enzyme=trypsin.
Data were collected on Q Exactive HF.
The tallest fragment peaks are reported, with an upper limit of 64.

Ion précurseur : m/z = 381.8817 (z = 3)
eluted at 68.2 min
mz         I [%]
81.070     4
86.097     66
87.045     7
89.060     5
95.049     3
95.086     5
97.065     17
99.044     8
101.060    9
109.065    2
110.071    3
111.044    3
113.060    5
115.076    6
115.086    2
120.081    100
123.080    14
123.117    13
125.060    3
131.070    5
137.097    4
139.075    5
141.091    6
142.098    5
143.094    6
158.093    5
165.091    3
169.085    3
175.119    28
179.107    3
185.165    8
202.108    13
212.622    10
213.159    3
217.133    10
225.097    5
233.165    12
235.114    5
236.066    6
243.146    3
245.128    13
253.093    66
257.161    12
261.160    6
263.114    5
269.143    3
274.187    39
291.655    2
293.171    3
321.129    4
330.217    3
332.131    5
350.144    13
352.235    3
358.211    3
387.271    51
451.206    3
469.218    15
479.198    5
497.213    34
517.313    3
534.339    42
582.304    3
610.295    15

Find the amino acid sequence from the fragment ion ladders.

The precursor's neutral mass is 1142.623 Da, given m/z 381.8817 and charge 3+.

y fragments, read from the C-terminus, starting with one water and one proton (19.018):
y1 175.119: +156.101 = R
y2 274.187: +99.068 = V
y3 387.271: +113.084 = L/I
y4 534.339: +147.068 = F
What remains between the final y ion and the whole peptide (MH+)? 609.29 = residues left unassigned

b ions read from the N-terminal end; the starting point is a proton (1.007):
b2 253.093: +252.086 = maybe D + H; order not shown
b3 350.144: +97.051 = P
b4 497.213: +147.069 = F
b5 610.295: +113.082 = L/I

What the steps support is (252.086 Da)PFLFLVR; they leave the rest open. L stands for leucine or isoleucine, which have the same mass.

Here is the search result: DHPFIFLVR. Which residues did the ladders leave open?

252.086: DH, 252.086 by calculation
Calculated mass 1142.624 Da; observed 1142.623 Da.

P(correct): 0.99
Identified fragments: 175.119 [y(1)] | 274.187 [y(2)] | 387.271 [y(3)] | 534.339 [y(4)] | 253.093 [b(2)] | 350.144 [b(3)] | 497.213 [b(4)] | 610.295 [b(5)] | 158.093 [y(1)-NH3] | 257.161 [y(2)-NH3] | 517.313 [y(4)-NH3] | 332.131 [b(3)-H2O] | 479.198 [b(4)-H2O] | 225.097 [a(2)] | 469.218 [a(4)] | 582.304 [a(5)] | 185.165 [int LV-CO] | 213.159 [int LV] | 217.133 [int PF-CO] | 233.165 [int FI-CO] | 245.128 [int PF] | 261.160 [int FI] | 358.211 [int PFI] | 86.097 [L/I immonium] | 110.071 [H immonium] | 120.081 [F immonium]